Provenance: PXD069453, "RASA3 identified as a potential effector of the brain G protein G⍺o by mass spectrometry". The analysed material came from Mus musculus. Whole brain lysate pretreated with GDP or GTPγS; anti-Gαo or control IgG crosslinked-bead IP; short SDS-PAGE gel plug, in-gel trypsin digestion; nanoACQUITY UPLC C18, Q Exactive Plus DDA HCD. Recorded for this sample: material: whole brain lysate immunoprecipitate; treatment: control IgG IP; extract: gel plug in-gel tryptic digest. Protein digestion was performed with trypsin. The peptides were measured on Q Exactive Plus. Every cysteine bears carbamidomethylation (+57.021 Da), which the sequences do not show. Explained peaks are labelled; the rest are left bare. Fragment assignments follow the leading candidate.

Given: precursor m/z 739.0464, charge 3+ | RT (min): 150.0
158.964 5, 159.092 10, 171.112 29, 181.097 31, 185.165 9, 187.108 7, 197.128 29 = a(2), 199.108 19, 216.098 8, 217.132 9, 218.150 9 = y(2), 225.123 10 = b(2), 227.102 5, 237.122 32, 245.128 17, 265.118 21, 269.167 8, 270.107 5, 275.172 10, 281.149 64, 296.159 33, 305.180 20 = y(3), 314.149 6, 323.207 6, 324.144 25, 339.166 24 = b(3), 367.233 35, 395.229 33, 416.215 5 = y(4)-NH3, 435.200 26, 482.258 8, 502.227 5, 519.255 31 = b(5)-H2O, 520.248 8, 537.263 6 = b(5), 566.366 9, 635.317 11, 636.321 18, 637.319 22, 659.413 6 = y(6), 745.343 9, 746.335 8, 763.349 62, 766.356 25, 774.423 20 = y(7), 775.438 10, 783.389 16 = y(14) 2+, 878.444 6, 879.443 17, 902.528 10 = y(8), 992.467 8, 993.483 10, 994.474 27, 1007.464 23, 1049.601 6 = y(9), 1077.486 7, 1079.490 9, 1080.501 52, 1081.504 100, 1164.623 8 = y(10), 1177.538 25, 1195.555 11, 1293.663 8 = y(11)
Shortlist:
1) [Gln->pyro-Glu]-QINPTLGSQEDFKDLLQSAK | 0.99
PTMs: cyclisation to pyroglutamate on the N-terminus; Chemical formula: C97H155N25O34; Mass error: +0.2 ppm; Matched intensity: 18%; Cleavages seen: 12 of 19; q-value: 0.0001; Residues whose order the peaks leave open: Q1-I2, P4-T5, G7-Q9, L15-Q17, A19-K20